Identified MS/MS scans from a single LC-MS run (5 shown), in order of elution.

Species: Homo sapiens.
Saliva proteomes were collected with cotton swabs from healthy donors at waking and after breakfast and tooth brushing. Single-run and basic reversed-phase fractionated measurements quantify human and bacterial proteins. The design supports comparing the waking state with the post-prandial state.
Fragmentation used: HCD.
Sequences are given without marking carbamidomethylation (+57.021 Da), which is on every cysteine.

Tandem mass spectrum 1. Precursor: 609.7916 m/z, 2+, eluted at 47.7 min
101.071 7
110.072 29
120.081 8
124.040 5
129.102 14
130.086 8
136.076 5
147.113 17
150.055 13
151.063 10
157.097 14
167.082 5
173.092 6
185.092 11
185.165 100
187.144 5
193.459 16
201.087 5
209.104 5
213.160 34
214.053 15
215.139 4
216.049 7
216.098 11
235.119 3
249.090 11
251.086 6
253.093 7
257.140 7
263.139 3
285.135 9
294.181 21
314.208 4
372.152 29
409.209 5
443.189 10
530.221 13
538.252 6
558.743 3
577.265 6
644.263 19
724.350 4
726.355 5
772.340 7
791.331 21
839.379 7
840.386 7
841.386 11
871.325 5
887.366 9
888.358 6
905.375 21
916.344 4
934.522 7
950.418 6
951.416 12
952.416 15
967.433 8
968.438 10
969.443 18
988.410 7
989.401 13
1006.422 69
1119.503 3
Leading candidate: VITNFNSAHDT
Probability correct: 0.99
Modified residues: none; Protein's organism: Homo sapiens
Ions assigned:
101.071 7 n/a
110.072 29 Imm-H
120.081 8 Imm-F
124.040 5 n/a
129.102 14 n/a
130.086 8 n/a
136.076 5 n/a
147.113 17 n/a
150.055 13 n/a
151.063 10 n/a
157.097 14 n/a
167.082 5 n/a
173.092 6 n/a
185.092 11 n/a
185.165 100 a2
187.144 5 internal-IT-CO
193.459 16 n/a
201.087 5 n/a
209.104 5 internal-AH
213.160 34 b2
214.053 15 n/a
215.139 4 internal-IT
216.049 7 n/a
216.098 11 internal-TN
235.119 3 n/a
249.090 11 n/a
251.086 6 n/a
253.093 7 internal-HD
257.140 7 n/a
263.139 3 n/a
285.135 9 n/a
294.181 21 n/a
314.208 4 b3
372.152 29 y3
409.209 5 n/a
443.189 10 y4
530.221 13 y5
538.252 6 n/a
558.743 3 n/a
577.265 6 n/a
644.263 19 y6
724.350 4 n/a
726.355 5 n/a
772.340 7 n/a
791.331 21 y7
839.379 7 n/a
840.386 7 n/a
841.386 11 n/a
871.325 5 n/a
887.366 9 y8-H2O
888.358 6 n/a
905.375 21 y8
916.344 4 n/a
934.522 7 n/a
950.418 6 n/a
951.416 12 n/a
952.416 15 n/a
967.433 8 n/a
968.438 10 n/a
969.443 18 n/a
988.410 7 y9-H2O
989.401 13 y9-NH3
1006.422 69 y9
1119.503 3 y10

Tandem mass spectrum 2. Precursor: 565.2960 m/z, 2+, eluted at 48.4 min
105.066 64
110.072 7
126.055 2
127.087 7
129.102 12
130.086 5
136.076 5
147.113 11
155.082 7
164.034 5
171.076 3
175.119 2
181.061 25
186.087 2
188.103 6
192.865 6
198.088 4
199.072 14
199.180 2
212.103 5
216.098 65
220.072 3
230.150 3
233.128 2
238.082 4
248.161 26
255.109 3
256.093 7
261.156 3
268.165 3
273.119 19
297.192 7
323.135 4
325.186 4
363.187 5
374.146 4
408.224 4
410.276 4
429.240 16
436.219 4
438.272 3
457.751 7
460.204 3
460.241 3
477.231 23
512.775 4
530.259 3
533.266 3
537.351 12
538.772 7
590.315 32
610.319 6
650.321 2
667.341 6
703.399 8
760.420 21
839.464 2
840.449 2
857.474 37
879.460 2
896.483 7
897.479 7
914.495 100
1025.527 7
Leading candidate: SQGPGLLNDTK
Probability correct: 0.99
Modified residues: none; Protein's organism: Homo sapiens
Ions assigned:
105.066 64 n/a
110.072 7 n/a
126.055 2 n/a
127.087 7 internal-GP-CO
129.102 12 y1-H2O
130.086 5 y1-NH3
136.076 5 n/a
147.113 11 y1
155.082 7 internal-GP
164.034 5 n/a
171.076 3 n/a
175.119 2 n/a
181.061 25 n/a
186.087 2 internal-QG
188.103 6 a2
192.865 6 n/a
198.088 4 b2-H2O
199.072 14 b2-NH3
199.180 2 n/a
212.103 5 internal-GPG
216.098 65 b2
220.072 3 n/a
230.150 3 y2-H2O
233.128 2 n/a
238.082 4 n/a
248.161 26 y2
255.109 3 b3-H2O
256.093 7 b3-NH3
261.156 3 n/a
268.165 3 internal-PGL
273.119 19 b3
297.192 7 n/a
323.135 4 n/a
325.186 4 internal-GPGL
363.187 5 y3
374.146 4 n/a
408.224 4 n/a
410.276 4 n/a
429.240 16 y8++
436.219 4 n/a
438.272 3 n/a
457.751 7 y9++
460.204 3 y4-NH3
460.241 3 n/a
477.231 23 y4
512.775 4 y10-H2O++
530.259 3 n/a
533.266 3 n/a
537.351 12 n/a
538.772 7 n/a
590.315 32 y5
610.319 6 internal-PGLLND
650.321 2 n/a
667.341 6 n/a
703.399 8 y6
760.420 21 y7
839.464 2 y8-H2O
840.449 2 y8-NH3
857.474 37 y8
879.460 2 n/a
896.483 7 y9-H2O
897.479 7 y9-H2O M+1
914.495 100 y9
1025.527 7 y10-NH3

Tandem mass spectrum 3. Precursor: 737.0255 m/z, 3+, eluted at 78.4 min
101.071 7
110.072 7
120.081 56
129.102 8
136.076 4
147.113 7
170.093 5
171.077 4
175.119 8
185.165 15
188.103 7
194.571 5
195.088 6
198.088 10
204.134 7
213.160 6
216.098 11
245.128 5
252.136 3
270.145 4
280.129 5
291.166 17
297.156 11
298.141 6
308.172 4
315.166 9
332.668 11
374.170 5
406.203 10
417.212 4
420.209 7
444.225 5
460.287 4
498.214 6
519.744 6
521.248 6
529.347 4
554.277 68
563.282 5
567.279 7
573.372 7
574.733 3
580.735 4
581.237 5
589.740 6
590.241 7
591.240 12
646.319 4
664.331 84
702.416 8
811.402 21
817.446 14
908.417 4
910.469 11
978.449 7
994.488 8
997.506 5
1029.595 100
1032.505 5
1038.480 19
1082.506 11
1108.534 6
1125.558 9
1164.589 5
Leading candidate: (ac)-NNWGREERQSVFPFESGK
Probability correct: 0.90
Modified residues: acetylation on the N-terminus; Protein's organism: Homo sapiens
Ions assigned:
101.071 7 Imm-Q
110.072 7 n/a
120.081 56 Imm-F
129.102 8 y1-H2O
136.076 4 n/a
147.113 7 y1
170.093 5 n/a
171.077 4 n/a
175.119 8 n/a
185.165 15 n/a
188.103 7 internal-QS-CO
194.571 5 n/a
195.088 6 n/a
198.088 10 internal-QS-H2O
204.134 7 y2
213.160 6 n/a
216.098 11 internal-QS
245.128 5 internal-FP
252.136 3 n/a
270.145 4 n/a
280.129 5 n/a
291.166 17 y3
297.156 11 internal-QSV-H2O
298.141 6 n/a
308.172 4 n/a
315.166 9 internal-QSV
332.668 11 y6++
374.170 5 internal-PFE
406.203 10 y7++
417.212 4 n/a
420.209 7 y4
444.225 5 n/a
460.287 4 n/a
498.214 6 n/a
519.744 6 n/a
521.248 6 n/a
529.347 4 n/a
554.277 68 y10-H2O++
563.282 5 y10++
567.279 7 y5
573.372 7 n/a
574.733 3 n/a
580.735 4 n/a
581.237 5 n/a
589.740 6 n/a
590.241 7 n/a
591.240 12 n/a
646.319 4 y6-H2O
664.331 84 y6
702.416 8 n/a
811.402 21 y7
817.446 14 n/a
908.417 4 n/a
910.469 11 y8
978.449 7 n/a
994.488 8 n/a
997.506 5 y9
1029.595 100 n/a
1032.505 5 n/a
1038.480 19 n/a
1082.506 11 n/a
1108.534 6 y10-NH3
1125.558 9 y10
1164.589 5 n/a

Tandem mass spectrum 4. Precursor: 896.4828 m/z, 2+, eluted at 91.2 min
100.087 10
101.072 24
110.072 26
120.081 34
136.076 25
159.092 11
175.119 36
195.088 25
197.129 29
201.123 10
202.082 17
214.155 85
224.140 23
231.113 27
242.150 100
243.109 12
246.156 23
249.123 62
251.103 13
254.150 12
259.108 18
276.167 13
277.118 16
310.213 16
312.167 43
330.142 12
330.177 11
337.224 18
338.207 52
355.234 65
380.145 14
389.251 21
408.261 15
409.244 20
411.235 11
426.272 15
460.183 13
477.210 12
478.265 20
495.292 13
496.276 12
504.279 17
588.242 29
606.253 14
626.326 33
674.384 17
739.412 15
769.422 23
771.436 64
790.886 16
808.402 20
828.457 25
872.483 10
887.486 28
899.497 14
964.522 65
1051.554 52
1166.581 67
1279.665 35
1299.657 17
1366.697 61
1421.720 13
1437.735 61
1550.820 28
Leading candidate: QLIASLDSPQLSQVHGV
Probability correct: 0.99
Modified residues: none; Protein's organism: Homo sapiens
Ions assigned:
100.087 10 n/a
101.072 24 a1
110.072 26 Imm-H
120.081 34 n/a
136.076 25 n/a
159.092 11 n/a
175.119 36 n/a
195.088 25 internal-HG
197.129 29 n/a
201.123 10 internal-SL
202.082 17 n/a
214.155 85 a2
224.140 23 b2-H2O
231.113 27 n/a
242.150 100 b2
243.109 12 n/a
246.156 23 n/a
249.123 62 n/a
251.103 13 n/a
254.150 12 n/a
259.108 18 n/a
276.167 13 n/a
277.118 16 n/a
310.213 16 n/a
312.167 43 y3
330.142 12 n/a
330.177 11 n/a
337.224 18 b3-H2O
338.207 52 b3-NH3
355.234 65 b3
380.145 14 n/a
389.251 21 n/a
408.261 15 b4-H2O
409.244 20 b4-NH3
411.235 11 y4
426.272 15 b4
460.183 13 n/a
477.210 12 n/a
478.265 20 n/a
495.292 13 b5-H2O
496.276 12 b5-NH3
504.279 17 n/a
588.242 29 n/a
606.253 14 n/a
626.326 33 y6
674.384 17 n/a
739.412 15 y7
769.422 23 n/a
771.436 64 n/a
790.886 16 n/a
808.402 20 n/a
828.457 25 n/a
872.483 10 n/a
887.486 28 precursor-H2O++
899.497 14 n/a
964.522 65 y9
1051.554 52 y10
1166.581 67 y11
1279.665 35 y12
1299.657 17 n/a
1366.697 61 y13
1421.720 13 n/a
1437.735 61 y14
1550.820 28 y15

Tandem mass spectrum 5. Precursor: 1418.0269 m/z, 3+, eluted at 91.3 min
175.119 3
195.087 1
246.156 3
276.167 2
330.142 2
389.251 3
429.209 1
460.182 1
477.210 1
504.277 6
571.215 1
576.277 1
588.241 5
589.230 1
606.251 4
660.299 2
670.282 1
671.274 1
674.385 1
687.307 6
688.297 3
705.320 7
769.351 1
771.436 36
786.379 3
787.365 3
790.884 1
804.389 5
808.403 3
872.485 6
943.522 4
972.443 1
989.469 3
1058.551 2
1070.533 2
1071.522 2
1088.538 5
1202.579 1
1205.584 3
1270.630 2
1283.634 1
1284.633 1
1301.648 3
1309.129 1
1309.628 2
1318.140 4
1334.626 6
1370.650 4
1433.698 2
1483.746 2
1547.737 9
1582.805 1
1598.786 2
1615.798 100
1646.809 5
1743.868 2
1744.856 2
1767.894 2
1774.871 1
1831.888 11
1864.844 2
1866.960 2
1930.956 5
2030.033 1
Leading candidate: LAYMKKNHEEEMKEFSNQVVGQVNVEMDATPGIDLTR isolated at M+1
Probability correct: 0.85
Modified residues: none; Protein's organism: Homo sapiens
Ions assigned:
175.119 3 y1
195.087 1 n/a
246.156 3 n/a
276.167 2 y2
330.142 2 internal-SNQ
389.251 3 y3
429.209 1 internal-SNQV
460.182 1 n/a
477.210 1 internal-FSNQ
504.277 6 y4
571.215 1 n/a
576.277 1 n/a
588.241 5 n/a
589.230 1 n/a
606.251 4 n/a
660.299 2 n/a
670.282 1 n/a
671.274 1 n/a
674.385 1 y6
687.307 6 n/a
688.297 3 n/a
705.320 7 n/a
769.351 1 n/a
771.436 36 y7
786.379 3 n/a
787.365 3 n/a
790.884 1 n/a
804.389 5 n/a
808.403 3 n/a
872.485 6 y8
943.522 4 y9
972.443 1 n/a
989.469 3 b16-H2O++
1058.551 2 y10
1070.533 2 n/a
1071.522 2 n/a
1088.538 5 n/a
1202.579 1 n/a
1205.584 3 n/a
1270.630 2 n/a
1283.634 1 n/a
1284.633 1 n/a
1301.648 3 n/a
1309.129 1 n/a
1309.628 2 n/a
1318.140 4 n/a
1334.626 6 n/a
1370.650 4 n/a
1433.698 2 n/a
1483.746 2 n/a
1547.737 9 n/a
1582.805 1 n/a
1598.786 2 n/a
1615.798 100 n/a
1646.809 5 n/a
1743.868 2 n/a
1744.856 2 n/a
1767.894 2 n/a
1774.871 1 n/a
1831.888 11 n/a
1864.844 2 n/a
1866.960 2 n/a
1930.956 5 n/a
2030.033 1 n/a